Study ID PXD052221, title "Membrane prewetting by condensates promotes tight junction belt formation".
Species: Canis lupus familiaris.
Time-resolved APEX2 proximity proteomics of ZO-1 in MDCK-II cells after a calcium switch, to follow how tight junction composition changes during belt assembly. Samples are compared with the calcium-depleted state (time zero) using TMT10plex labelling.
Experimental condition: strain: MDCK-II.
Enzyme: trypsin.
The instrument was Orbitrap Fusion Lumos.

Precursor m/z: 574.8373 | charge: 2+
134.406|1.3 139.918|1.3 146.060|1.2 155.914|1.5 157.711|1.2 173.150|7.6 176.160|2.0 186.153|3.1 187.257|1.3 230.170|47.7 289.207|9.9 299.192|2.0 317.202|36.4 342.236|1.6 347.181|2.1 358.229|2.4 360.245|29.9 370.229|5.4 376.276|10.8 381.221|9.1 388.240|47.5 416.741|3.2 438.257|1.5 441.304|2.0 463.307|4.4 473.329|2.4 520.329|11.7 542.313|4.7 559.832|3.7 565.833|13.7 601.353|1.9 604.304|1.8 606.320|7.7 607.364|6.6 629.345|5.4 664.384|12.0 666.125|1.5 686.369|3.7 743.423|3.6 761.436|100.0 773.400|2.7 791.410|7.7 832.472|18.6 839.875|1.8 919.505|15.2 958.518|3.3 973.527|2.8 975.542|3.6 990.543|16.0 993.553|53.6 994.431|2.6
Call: (tmt)-SAPGSGSK(tmt) (99%)
Elemental formula: C43[13C]8H87N11[15N]2O16; Mass error: -0.2 ppm; Explained intensity: 71%; Bond coverage: 7 of 7; Neutral mass: 1147.660 Da
Interpreted peaks: 376.276 = y(1) +K(tmt), 463.307 = y(2) +S, 520.329 = y(3) +G, 607.364 = y(4) +S, 664.384 = y(5) +G, 761.436 = y(6) +P, 381.221 = y(6)^2, 832.472 = y(7) +A, 416.741 = y(7)^2, 317.202 = b(1) +(tmt)-S, 388.240 = b(2) +A, 542.313 = b(4) +PG, 629.345 = b(5) +S, 686.369 = b(6) +G, 773.400 = b(7) +S, 743.423 = y(6)-18, 370.229 = b(2)-18, 289.207 = a(1), 360.245 = a(2), 601.353 = a(5), 565.833 = precursor-18^2, 230.170 = tag ion